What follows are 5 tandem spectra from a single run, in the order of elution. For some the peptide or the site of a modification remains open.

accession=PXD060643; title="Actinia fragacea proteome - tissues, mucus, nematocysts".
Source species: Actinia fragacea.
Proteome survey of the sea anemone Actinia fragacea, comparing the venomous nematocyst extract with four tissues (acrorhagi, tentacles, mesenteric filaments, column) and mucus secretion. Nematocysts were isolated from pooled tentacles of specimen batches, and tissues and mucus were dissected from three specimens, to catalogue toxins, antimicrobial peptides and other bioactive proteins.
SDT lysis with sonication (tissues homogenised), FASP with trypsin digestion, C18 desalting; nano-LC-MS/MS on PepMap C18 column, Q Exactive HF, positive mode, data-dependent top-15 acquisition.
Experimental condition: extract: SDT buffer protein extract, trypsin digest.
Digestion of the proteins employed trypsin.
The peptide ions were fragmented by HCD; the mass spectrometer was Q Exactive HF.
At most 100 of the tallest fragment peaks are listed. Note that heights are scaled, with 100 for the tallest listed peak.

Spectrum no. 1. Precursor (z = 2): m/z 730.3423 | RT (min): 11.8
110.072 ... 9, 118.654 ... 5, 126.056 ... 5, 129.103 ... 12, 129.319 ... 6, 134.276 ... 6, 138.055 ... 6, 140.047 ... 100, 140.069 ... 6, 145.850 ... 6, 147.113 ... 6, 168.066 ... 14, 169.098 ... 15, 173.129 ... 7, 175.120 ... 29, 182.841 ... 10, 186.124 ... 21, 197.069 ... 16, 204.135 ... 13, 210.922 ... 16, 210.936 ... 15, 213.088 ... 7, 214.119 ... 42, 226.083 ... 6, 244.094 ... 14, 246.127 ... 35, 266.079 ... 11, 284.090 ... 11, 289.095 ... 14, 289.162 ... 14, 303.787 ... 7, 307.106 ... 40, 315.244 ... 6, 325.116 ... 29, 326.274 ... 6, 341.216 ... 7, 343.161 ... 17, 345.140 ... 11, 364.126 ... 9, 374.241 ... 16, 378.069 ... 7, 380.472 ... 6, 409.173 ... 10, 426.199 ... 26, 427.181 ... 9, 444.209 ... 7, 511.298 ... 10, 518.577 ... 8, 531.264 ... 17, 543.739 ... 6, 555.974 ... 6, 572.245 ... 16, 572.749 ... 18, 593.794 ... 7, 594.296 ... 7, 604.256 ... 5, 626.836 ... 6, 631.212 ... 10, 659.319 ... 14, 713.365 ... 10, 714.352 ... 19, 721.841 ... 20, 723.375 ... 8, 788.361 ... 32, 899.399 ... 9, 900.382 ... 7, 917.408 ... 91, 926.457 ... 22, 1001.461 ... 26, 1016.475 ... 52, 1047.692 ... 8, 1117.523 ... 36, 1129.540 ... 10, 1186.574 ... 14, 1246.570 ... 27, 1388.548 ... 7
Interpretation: VNETVEQ(deam)QNQNR (90%); else VNETVEQQ(deam)NQNR (5%)
PTMs: deamidation on Q7 | Precursor error: +0.1 ppm | From protein: Glutamic acid-rich protein-like (LOC116293607, A0A6P8HPD5) | Location: 660-671 | Neutral mass: 1458.670 Da | Order not shown by the fragments: V1-N2, N9-Q10
Peak assignments (first sequence): 175.120 -> y1, 186.124 -> a2, 214.119 -> b2, 289.162 -> y2, 343.161 -> b3, 345.140 -> int NET, 426.199 -> b4-H2O, 427.181 -> b4-NH3, 444.209 -> b4, 531.264 -> y4, 659.319 -> y5, 788.361 -> y6, 899.399 -> y7-H2O, 900.382 -> y7-NH3, 917.408 -> y7, 1016.475 -> y8, 1117.523 -> y9, 1246.570 -> y10

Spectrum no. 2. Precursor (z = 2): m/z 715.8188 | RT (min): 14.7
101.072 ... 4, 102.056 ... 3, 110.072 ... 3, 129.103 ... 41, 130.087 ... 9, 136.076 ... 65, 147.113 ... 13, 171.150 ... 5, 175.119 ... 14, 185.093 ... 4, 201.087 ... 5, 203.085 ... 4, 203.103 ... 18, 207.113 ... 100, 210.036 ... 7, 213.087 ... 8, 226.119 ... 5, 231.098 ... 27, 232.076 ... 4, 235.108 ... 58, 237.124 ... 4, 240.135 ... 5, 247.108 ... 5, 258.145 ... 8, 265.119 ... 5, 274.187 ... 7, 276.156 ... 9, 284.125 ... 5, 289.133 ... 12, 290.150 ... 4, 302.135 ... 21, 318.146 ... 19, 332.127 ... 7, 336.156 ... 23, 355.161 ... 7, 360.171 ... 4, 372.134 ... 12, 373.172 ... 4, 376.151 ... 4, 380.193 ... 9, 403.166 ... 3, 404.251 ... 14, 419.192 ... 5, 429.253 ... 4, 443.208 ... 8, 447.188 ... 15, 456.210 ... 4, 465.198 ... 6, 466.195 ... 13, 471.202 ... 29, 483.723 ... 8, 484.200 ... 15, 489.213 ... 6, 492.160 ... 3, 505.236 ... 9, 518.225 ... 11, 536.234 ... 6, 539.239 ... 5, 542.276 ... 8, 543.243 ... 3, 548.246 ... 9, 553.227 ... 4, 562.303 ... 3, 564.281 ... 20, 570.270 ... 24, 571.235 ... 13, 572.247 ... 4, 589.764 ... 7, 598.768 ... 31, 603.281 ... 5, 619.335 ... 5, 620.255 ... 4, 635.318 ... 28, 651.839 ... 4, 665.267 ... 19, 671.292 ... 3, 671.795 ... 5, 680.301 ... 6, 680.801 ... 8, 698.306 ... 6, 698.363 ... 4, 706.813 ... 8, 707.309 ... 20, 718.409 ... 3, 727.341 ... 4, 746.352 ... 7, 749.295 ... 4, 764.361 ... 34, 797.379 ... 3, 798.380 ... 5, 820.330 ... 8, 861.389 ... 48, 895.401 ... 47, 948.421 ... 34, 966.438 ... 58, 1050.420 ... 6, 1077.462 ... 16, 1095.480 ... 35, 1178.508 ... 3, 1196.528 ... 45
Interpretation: none found
Neutral mass: 1429.623 Da

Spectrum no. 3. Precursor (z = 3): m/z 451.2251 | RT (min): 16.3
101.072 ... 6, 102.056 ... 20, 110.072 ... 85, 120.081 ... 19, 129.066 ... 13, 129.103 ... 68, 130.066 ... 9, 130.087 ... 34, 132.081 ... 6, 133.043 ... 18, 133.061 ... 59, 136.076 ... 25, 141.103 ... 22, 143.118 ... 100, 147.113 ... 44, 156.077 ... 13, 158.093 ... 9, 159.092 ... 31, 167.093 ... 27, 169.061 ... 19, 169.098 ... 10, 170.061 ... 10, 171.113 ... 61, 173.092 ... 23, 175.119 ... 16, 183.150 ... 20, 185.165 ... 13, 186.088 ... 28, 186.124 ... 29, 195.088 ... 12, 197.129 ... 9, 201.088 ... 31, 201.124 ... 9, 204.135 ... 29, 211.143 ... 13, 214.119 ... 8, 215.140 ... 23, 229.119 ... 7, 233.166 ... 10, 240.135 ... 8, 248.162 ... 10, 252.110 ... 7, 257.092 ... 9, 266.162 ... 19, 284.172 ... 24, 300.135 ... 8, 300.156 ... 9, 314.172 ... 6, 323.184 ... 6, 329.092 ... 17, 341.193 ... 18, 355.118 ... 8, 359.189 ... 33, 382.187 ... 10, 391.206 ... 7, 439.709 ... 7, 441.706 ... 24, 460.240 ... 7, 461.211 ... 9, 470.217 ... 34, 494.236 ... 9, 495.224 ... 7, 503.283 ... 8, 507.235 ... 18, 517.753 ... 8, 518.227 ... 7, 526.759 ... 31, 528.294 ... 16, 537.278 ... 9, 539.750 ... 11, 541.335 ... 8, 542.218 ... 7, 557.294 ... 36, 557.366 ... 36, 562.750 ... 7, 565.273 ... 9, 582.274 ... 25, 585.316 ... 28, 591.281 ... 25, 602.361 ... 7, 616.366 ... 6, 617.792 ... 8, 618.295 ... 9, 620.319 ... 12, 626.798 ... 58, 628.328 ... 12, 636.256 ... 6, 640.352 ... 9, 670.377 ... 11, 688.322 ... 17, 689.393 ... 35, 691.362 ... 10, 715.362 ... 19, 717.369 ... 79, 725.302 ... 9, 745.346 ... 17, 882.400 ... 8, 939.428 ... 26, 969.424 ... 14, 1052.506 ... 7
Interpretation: VAELGHC(cam)PFH(cam)K (35%); else VAELGH(cam)C(cam)PFHK (35%)
Neutral mass: 1350.653 Da
Peak assignments (first sequence): 102.056 -> immonium E, 110.072 -> immonium H, 120.081 -> immonium F, 129.103 -> y1-H2O, 130.087 -> y1-NH3, 133.043 -> immonium C(cam), 143.118 -> a2, 147.113 -> y1, 171.113 -> b2, 300.156 -> b3, 314.172 -> int AEL, 323.184 -> y2-H2O, 341.193 -> y2, 355.118 -> int GHC(cam), 441.706 -> y6++, 470.217 -> y7++, 526.759 -> y8++, 542.218 -> int HC(cam)PF, 582.274 -> y9-H2O++, 585.316 -> y4, 591.281 -> y9++, 617.792 -> y10-H2O++, 618.295 -> y10-H2O++ isotope, 626.798 -> y10++, 745.346 -> y5, 882.400 -> y6, 939.428 -> y7, 1052.506 -> y8

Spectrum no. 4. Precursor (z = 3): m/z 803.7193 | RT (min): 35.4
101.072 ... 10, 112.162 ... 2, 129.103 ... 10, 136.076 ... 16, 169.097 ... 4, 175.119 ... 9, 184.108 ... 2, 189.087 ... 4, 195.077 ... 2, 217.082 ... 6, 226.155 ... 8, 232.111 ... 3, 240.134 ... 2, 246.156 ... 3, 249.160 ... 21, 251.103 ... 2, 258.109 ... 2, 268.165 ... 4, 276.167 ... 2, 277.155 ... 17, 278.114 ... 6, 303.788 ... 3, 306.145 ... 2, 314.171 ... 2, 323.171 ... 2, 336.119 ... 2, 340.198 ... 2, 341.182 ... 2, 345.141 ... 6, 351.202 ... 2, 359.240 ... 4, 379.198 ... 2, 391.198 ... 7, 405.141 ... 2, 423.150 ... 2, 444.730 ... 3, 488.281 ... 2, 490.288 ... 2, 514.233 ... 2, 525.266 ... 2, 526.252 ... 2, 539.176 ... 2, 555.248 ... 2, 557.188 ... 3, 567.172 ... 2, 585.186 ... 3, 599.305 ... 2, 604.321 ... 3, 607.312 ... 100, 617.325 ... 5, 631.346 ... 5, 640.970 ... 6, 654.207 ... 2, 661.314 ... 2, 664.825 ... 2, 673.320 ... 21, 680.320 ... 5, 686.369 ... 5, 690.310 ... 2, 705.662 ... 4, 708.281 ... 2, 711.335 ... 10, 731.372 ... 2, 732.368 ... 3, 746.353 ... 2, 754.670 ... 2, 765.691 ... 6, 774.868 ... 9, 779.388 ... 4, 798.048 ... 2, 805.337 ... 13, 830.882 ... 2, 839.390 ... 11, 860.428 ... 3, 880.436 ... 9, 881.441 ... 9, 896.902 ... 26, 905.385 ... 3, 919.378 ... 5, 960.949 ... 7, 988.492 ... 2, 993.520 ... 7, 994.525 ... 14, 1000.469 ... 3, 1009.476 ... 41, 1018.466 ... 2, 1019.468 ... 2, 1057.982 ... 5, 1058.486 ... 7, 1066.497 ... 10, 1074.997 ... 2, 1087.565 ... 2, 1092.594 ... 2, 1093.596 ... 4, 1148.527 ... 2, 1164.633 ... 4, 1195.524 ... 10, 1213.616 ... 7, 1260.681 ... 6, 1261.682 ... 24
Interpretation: LYNPKDEGYDPVERDEEIAR with an M+1 precursor (99%)
PTMs: none | From protein: Nucleobindin-2-like (LOC116300255, A0A6P8IEY0) | Location: 262-281 | Neutral mass: 2408.136 Da (M+1 peak) | Order not shown by the fragments: P4-K5, P11-E13, R14-D15
Peak assignments: 136.076 -> immonium Y, 175.119 -> y1, 226.155 -> int PK, 246.156 -> y2, 249.160 -> a2, 277.155 -> b2, 278.114 -> int YN, 314.171 -> int EIA, 336.119 -> int GYD, 340.198 -> int NPK, 341.182 -> int PKD, 359.240 -> y3, 391.198 -> b3, 444.730 -> y7++, 488.281 -> y4, 607.312 -> y10++, 617.325 -> y5, 664.825 -> y11++, 673.320 -> y17+++, 690.310 -> int PKDEGY, 711.335 -> y18+++, 731.372 -> b6, 746.353 -> y12++, 765.691 -> y19+++, 774.868 -> y13++, 830.882 -> y14-NH3++, 839.390 -> y14++, 896.902 -> y15++, 1000.469 -> y8-NH3, 1009.476 -> y17++, 1057.982 -> y18-NH3++, 1058.486 -> y18-NH3++ isotope, 1066.497 -> y18++, 1195.524 -> b10, 1213.616 -> y10

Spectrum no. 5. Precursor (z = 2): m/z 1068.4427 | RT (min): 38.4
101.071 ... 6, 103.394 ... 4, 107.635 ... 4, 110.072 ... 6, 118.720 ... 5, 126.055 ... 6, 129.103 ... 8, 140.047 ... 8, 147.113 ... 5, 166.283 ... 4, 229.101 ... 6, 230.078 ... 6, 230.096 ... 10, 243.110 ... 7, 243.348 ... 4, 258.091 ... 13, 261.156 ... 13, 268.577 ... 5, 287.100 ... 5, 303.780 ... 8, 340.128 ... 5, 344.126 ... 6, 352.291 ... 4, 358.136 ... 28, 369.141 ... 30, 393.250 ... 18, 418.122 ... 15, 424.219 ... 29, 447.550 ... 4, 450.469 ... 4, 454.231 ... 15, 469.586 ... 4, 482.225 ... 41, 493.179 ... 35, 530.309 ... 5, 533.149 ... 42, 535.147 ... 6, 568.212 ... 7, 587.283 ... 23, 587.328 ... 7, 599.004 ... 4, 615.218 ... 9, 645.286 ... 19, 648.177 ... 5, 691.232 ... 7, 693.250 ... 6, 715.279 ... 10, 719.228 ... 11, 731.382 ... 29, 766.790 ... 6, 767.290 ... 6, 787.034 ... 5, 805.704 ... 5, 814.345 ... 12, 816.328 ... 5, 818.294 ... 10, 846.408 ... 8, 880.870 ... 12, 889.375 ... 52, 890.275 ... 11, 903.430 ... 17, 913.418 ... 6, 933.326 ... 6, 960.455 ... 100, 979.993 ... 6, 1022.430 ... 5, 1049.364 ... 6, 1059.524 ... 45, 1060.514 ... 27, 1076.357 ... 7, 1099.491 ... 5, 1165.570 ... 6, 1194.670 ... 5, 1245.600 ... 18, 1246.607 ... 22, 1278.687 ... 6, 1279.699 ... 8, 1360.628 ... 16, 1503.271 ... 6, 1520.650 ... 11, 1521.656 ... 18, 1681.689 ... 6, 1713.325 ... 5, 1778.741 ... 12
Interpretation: AGNDPC(cam)C(cam)DWVGGDGSGHFVK with an M+1 precursor (99%)
PTMs: carbamidomethylation on C6 and carbamidomethylation on C7 | From protein: 6-phosphogluconate dehydrogenase, decarboxylating (LOC116298045, A0A6P8IBN0) | Location: 166-185 | Neutral mass: 2134.871 Da (M+1 peak) | Order not shown by the fragments: A1-N3, P5-C6, G14-S15, F18-V19
Peak assignments: 101.071 -> a2, 110.072 -> immonium H, 129.103 -> y1-H2O, 147.113 -> y1, 230.078 -> int GGD, 243.110 -> b3, 287.100 -> int GND, 340.128 -> b4-H2O, 358.136 -> b4, 393.250 -> y3, 418.122 -> int PC(cam)C(cam), 530.309 -> y4, 533.149 -> int DPC(cam)C(cam), 587.328 -> y5, 615.218 -> b6, 719.228 -> int PC(cam)C(cam)DW, 731.382 -> y7, 818.294 -> int PC(cam)C(cam)DWV, 846.408 -> y8, 880.870 -> y16-NH3++, 889.375 -> y16++, 890.275 -> b8, 903.430 -> y9, 960.455 -> y10, 1059.524 -> y11, 1076.357 -> b9, 1245.600 -> y12, 1246.607 -> y12 isotope, 1360.628 -> y13, 1520.650 -> y14, 1521.656 -> y14 isotope